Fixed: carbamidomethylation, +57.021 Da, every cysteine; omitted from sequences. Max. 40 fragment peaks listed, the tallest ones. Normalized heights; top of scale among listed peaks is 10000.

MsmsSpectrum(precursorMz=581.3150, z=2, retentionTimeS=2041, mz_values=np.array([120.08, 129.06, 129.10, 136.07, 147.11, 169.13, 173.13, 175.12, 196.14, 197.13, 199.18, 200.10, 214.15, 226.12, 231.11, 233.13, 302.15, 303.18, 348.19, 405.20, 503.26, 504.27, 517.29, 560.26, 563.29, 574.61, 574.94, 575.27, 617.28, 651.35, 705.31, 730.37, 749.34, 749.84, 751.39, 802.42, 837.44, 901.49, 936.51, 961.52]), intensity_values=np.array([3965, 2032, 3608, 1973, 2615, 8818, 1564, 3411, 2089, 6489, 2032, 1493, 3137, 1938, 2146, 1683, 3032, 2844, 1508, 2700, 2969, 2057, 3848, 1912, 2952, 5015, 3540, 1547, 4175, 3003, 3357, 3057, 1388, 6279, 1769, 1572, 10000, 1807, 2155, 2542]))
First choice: GAPVSVFVGNSK (99%)
Formula: C52H84N14O16 | Backbone bonds with an ion: 7 of 11 | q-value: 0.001 | Organism: Caenorhabditis elegans | Precursor neutral mass: 1160.615 Da | Residues the ladder does not order: G1-A2, S5-V6, F7-V8, N10-S11
Assignments:
ion	m/z
y1	147.11
y3	348.19
y4	405.20
y6	651.35
y8	837.44
y9	936.51
y10^2	517.29
b2	129.06
b3	226.12
y1-H2O	129.10
imm F	120.08

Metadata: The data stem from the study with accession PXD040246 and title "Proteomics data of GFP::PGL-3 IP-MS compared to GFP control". The biological source of the sample is Caenorhabditis elegans. Sample conditions: material: embryos; treatment: heat stress (26 °C); extract: GFP-Trap immunoprecipitation. Digestion of the proteins employed trypsin. Setup: Orbitrap Exploris 480, HCD.